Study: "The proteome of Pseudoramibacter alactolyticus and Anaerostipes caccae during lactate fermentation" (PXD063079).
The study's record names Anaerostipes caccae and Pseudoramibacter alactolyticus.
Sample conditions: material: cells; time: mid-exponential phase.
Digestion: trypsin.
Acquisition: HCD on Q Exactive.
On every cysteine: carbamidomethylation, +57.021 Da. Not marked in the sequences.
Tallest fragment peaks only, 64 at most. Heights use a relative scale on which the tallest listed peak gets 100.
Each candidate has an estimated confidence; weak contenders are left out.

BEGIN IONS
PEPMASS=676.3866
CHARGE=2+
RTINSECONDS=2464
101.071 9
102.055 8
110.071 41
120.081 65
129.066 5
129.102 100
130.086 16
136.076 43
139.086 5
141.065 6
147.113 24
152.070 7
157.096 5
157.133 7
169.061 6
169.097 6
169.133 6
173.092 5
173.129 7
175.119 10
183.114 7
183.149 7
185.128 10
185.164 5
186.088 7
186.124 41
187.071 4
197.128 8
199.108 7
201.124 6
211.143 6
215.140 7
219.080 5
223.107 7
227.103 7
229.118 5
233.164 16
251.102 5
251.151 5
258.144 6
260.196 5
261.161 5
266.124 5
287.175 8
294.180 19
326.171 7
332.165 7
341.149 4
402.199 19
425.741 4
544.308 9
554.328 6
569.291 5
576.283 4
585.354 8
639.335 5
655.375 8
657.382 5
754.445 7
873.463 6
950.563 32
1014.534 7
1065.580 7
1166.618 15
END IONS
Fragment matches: 147.113 is y1, 294.180 is y2, 554.328 is y4, 655.375 is y5, 754.445 is y6, 950.563 is y8, 1065.580 is y9, 1166.618 is y10, 186.124 is b2, 287.175 is b3, 402.199 is b4, 129.102 is y1-H2O, 130.086 is y1-NH3, 169.097 is b2-NH3, 544.308 is int. PVVTF, 120.081 is immonium F
Ranking:
1) GKTDPVVTFIFK - 99%
Monoisotopic mass: 1350.7547 Da; Error: +2.9 ppm; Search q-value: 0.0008; Organism: Pseudoramibacter alactolyticus; Order not shown by the fragments: G1-K2, P5-V6, F9-I10